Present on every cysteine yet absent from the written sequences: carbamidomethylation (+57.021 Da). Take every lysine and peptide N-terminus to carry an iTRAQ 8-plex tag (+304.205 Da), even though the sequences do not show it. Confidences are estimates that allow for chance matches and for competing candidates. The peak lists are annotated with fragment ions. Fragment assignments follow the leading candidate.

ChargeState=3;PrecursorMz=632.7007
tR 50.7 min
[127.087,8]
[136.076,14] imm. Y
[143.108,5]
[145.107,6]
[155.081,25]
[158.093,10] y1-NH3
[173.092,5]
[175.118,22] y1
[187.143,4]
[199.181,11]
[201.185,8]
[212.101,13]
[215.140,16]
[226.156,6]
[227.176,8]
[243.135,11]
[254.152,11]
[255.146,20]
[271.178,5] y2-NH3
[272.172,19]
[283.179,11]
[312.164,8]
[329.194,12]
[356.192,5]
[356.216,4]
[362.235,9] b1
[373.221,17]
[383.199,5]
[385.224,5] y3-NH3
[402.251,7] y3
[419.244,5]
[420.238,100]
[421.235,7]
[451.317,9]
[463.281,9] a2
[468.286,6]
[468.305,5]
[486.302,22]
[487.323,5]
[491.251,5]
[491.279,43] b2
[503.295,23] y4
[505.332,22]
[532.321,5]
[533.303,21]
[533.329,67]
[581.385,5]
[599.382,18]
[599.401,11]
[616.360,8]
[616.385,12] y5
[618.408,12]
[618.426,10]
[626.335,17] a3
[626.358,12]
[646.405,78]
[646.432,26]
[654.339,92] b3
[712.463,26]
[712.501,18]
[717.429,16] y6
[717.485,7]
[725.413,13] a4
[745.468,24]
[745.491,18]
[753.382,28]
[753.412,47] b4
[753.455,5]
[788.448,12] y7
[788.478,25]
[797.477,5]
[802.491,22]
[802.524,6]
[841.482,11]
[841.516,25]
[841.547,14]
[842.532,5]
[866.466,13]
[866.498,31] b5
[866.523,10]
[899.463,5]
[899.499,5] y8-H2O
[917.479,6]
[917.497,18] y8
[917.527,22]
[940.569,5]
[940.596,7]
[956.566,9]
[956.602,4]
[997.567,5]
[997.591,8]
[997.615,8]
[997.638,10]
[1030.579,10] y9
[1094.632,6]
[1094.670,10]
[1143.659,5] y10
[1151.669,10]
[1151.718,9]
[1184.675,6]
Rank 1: GEYVLLEATLTNLR
Est. probability: 0.99
PTMs: only the fixed ones
Molecular formula: C78[13C]7H142N21[15N]O26
Calculated mass: 1895.0671 Da
Matched intensity: 28%
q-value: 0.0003
Protein's organism: Felis catus

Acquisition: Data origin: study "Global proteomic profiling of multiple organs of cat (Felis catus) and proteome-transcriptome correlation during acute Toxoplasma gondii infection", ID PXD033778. Sample: Felis catus. Protease: trypsin. Data acquired on TripleTOF 5600.